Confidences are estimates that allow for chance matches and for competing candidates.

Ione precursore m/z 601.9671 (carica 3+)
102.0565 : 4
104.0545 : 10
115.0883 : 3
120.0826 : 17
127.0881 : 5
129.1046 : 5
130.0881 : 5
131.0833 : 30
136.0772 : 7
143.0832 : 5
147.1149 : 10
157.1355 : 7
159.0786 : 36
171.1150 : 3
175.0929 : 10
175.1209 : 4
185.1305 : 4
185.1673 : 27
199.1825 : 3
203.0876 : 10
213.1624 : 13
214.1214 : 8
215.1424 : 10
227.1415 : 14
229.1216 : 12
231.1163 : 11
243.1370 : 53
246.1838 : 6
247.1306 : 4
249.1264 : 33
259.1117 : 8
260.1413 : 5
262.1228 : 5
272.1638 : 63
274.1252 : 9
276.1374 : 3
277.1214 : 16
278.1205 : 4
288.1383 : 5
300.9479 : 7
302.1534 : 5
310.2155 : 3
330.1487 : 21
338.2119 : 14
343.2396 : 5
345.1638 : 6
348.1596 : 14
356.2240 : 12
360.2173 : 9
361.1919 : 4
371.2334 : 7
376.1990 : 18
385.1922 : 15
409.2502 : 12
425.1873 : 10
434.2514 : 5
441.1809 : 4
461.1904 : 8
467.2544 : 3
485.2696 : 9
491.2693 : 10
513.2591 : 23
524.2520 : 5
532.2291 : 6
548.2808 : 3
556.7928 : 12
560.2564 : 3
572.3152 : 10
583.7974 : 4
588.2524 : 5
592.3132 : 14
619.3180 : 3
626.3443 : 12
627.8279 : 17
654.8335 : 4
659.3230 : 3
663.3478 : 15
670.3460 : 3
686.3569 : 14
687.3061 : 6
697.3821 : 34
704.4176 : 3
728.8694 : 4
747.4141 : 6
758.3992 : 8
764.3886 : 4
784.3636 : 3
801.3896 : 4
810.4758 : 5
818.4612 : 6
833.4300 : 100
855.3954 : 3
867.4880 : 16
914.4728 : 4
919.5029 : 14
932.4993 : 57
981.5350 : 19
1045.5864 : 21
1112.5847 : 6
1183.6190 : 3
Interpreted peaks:
697.3821  y7
249.1264  a2
513.2591  y5
330.1487  b3-H2O
981.5350  y10
376.1990  y4
120.0826  Imm-F
627.8279  y13 2+
867.4880  y9
277.1214  b2
663.3478  y14 2+
592.3132  y12 2+
348.1596  b3
556.7928  y11 2+
626.3443  y6
104.0545  Imm-M
491.2693  y10 2+
274.1252  internal AMA
461.1904  b4-H2O
259.1117  b2-H2O
214.1214  internal AAA
1112.5847  y11
345.1638  internal AMAA
532.2291  b5-H2O
302.1534  y3-NH3
434.2514  y9 2+
175.1209  y1
654.8335  y14-NH3 2+
728.8694  y15 2+
764.3886  y16 2+
102.0565  a1
583.7974  y12-NH3 2+
619.3180  y13-NH3 2+
1183.6190  y12
548.2808  y11-NH3 2+
Peptide candidates:
  EFAMAAAMNGIALHGGSR: confident, 99%
Modifications: none
Molecular formula: C76H122N24O23S2
Calculated monoisotopic mass: 1802.8556 Da
Mass error: +13.2 ppm
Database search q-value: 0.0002
Species: Carnobacterium maltaromaticum
Precursor neutral mass: 1802.879 Da
Residues the ladder does not order: E1-F2, G10-I11, G15-S17

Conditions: Experimental condition: material: bacterial cells; medium: meat simulation medium; time: exponential growth phase. enzyme=trypsin. Spectra were acquired by HCD fragmentation; the instrument was Q Exactive HF-X.